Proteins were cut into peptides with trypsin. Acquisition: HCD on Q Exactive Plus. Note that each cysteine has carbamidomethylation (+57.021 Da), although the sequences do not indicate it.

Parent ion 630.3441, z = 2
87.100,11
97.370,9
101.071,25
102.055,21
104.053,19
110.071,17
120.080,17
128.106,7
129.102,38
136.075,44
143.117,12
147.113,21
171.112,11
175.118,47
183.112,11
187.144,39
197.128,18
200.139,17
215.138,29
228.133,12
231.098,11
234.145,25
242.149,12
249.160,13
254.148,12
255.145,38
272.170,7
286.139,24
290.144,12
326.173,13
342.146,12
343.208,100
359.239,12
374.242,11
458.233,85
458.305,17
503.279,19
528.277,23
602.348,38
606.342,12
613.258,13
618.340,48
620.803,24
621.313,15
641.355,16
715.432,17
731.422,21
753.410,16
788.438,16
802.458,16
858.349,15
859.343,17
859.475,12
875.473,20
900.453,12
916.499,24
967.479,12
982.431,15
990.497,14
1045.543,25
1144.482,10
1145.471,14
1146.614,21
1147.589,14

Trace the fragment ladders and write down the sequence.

The neutral mass is 1258.674 Da for the 2+ precursor at m/z 630.3441.

y series | from C-terminus | start H2O + H+ (19.018):
y1 147.113: +128.095 = K
y3 374.242: +227.129 = a gap that fits A + R, or L/I + N, or Q + V (order open)
y4 503.279: +129.037 = E
y5 602.348: +99.069 = V
y6 715.432: +113.084 = L/I
y7 802.458: +87.026 = S
y8 916.499: +114.041 = N
y9 1045.543: +129.044 = E
Remaining mass between the last y ion and MH+: 214.14 = a gap that fits L/I + T (order open)

From the N-terminus, the b series, with one proton (1.007) as its origin:
b2 215.138: +214.131 = a gap that fits L/I + T (order open)
b4 458.233: +243.095 = a gap that fits D + Q, or E + N, or G + W (order open)

So far the sequence reads <214.131>ENSLVE<227.129>K, with masses in place of the unread parts. Read L as L or I.

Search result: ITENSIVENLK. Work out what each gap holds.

Gap 214.131 -> IT (214.132)
Gap 227.129 -> NL (227.127)
Peptide mass: 1258.677 Da (calculated).

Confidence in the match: almost certain, 99%
Assignments: 102.055 -> immonium E, 129.102 -> y1-H2O, 147.113 -> y1, 187.144 -> a2, 197.128 -> b2-H2O, 215.138 -> b2, 326.173 -> b3-H2O, 374.242 -> y3, 458.233 -> b4, 503.279 -> y4, 602.348 -> y5, 715.432 -> y6, 802.458 -> y7, 916.499 -> y8, 1045.543 -> y9, 1146.614 -> y10